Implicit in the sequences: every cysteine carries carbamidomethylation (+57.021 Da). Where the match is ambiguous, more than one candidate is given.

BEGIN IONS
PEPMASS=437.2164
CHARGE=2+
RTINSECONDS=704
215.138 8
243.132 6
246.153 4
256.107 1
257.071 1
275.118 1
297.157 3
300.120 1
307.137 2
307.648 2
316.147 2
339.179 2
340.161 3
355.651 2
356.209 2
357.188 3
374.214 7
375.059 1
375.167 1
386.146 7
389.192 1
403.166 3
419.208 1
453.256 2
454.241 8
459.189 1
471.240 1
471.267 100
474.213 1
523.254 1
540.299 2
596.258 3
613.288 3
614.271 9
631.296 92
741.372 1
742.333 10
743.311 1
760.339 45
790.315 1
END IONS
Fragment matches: 246.153 [y2 +AR], 374.214 [y3 +Q], 471.267 [y4 +P], 631.296 [y5 +C], 316.147 [y5++], 760.339 [y6 +E], 243.132 [b2 +LE], 403.166 [b3 +C], 357.188 [y3-NH3], 453.256 [y4-H2O], 454.241 [y4-NH3], 614.271 [y5-NH3], 742.333 [y6-H2O], 743.311 [y6-NH3], 215.138 [a2], 375.167 [a3], 297.157 [int(PQA)], 386.146 [int(CPQ)]
Top hit: LECPQAR [0.99]
Mods: only the fixed ones
Error: +0.9 ppm
Intensity explained: 90%
Cleavages seen: 5 of 6
Stretches of unproven order: A6-R7

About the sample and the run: The sample was sourced from Caulobacter vibrioides NA1000. Conditions of this sample: strain: NA1000; medium: PYE. Digestion was done with trypsin. For these measurements the instrument was timsTOF Pro.